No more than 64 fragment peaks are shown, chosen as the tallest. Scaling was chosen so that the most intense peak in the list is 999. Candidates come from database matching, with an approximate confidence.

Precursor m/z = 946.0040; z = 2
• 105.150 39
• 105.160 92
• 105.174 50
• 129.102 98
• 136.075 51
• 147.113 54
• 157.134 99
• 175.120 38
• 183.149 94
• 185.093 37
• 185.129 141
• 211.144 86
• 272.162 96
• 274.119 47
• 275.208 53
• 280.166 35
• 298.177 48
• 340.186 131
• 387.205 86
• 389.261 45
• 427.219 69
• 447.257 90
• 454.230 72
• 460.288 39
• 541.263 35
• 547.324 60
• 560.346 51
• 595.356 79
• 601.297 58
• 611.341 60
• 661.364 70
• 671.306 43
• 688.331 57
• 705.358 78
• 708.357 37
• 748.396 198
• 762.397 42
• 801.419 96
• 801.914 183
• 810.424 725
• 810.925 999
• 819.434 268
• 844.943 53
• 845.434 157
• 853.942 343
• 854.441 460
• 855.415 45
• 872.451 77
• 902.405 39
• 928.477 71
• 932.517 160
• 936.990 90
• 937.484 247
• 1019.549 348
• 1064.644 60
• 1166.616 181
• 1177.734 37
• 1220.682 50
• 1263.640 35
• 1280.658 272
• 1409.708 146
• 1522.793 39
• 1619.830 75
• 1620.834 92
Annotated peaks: y1 at 147.113, y2 at 275.208, y4 at 460.288, y5 at 547.324, y6 at 661.364, y7 at 748.396, y8 at 819.434, y9 at 932.517, y10 at 1019.549, y11 at 1166.616, y12 at 1280.658, y13 at 1409.708, y13++ at 705.358, y14 at 1522.793, y15 at 1619.830, y15++ at 810.424, y16++ at 853.942, b2 at 185.129, b3 at 272.162, b6 at 611.341, b8 at 872.451, y1-H2O at 129.102, y8-H2O at 801.419, y12-NH3 at 1263.640, y15-NH3++ at 801.914, y16-H2O++ at 844.943, y16-NH3++ at 845.434, b7-NH3 at 708.357, b8-H2O at 854.441, a2 at 157.134, precursor-H2O++ at 936.990, precursor-NH3++ at 937.484, internal PL-CO at 183.149, internal SP at 185.093, internal PL at 211.144, internal LSP-H2O at 280.166, internal LSP at 298.177, internal PLE at 340.186, internal SPLE at 427.219, internal PLEN at 454.230, internal PLENF at 601.297, internal PLENFS at 688.331, y15++ isotope at 810.925, y15 isotope at 1620.834
Best match: ALSPLENFSLASNSANKK (99%)
PTMs: none; Intensity explained: 86%; Backbone bonds with an ion: 15 of 17; Protein: Exodeoxyribonuclease III Xth (Celly_0293, F0RHL9); Species: Cellulophaga lytica; Neutral mass: 1889.993 Da

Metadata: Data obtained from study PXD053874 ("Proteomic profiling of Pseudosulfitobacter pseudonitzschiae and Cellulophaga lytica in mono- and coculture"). Species in the dataset: Cellulophaga lytica and Pseudosulfitobacter pseudonitzschiae. Peptides were produced with trypsin as the protease. Spectra from Orbitrap Exploris 480, fragmentation method HCD.